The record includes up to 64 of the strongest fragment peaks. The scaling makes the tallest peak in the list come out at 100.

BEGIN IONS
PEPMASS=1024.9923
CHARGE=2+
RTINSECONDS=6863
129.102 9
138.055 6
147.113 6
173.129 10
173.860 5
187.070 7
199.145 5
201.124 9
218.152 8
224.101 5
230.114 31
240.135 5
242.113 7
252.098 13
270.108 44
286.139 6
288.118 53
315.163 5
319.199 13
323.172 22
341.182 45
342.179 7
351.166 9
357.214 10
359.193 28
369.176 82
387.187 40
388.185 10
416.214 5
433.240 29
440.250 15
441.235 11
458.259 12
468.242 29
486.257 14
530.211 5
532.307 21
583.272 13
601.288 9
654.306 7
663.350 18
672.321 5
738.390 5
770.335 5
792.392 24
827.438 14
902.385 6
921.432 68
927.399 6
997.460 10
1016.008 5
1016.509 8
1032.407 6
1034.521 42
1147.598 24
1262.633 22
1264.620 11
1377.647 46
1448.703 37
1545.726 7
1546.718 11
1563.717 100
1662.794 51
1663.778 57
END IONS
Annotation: 147.11 (y1); 218.15 (y2); 319.20 (y3); 433.24 (y4); 532.31 (y5); 663.35 (y6); 792.39 (y7); 921.43 (y8); 1034.52 (y9); 1147.60 (y10); 1262.63 (y11); 1377.65 (y12); 1448.70 (y13); 1563.72 (y14); 1662.79 (y15); 187.07 (b2); 288.12 (b3); 387.19 (b4); 486.26 (b5); 601.29 (b6); 672.32 (b7); 902.39 (b9); 129.10 (y1-18); 201.12 (y2-17); 416.21 (y4-17); 1016.51 (y9-18); 1545.73 (y14-18); 1546.72 (y14-17); 270.11 (b3-18); 369.18 (b4-18); 468.24 (b5-18); 583.27 (b6-18); 654.31 (b7-18); 997.46 (b10-18); 359.19 (a4); 458.26 (a5); 199.15 (int(VV)); 286.14 (int(VDA)); 357.21 (int(GTVV))
Peptide candidates:
- EGTVVDADDLIEEMVNTAK	0.99
Modified residues: none | Formula: C85H141N21O35S | Calculated mass: 2047.9620 Da | Intensity explained: 74% | Backbone bonds with an ion: 17 of 18 | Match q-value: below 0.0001 | Protein match: Arginine--tRNA ligase (argS, A0A6N2UXY6) | Residues: 408-426 | Species: Bacteroides intestinalis | Observed mass: 2047.970 Da | Order taken from the database: E1-G2

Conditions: Protease: trypsin. For these measurements the instrument was Orbitrap Exploris 480 and fragmentation was done by HCD.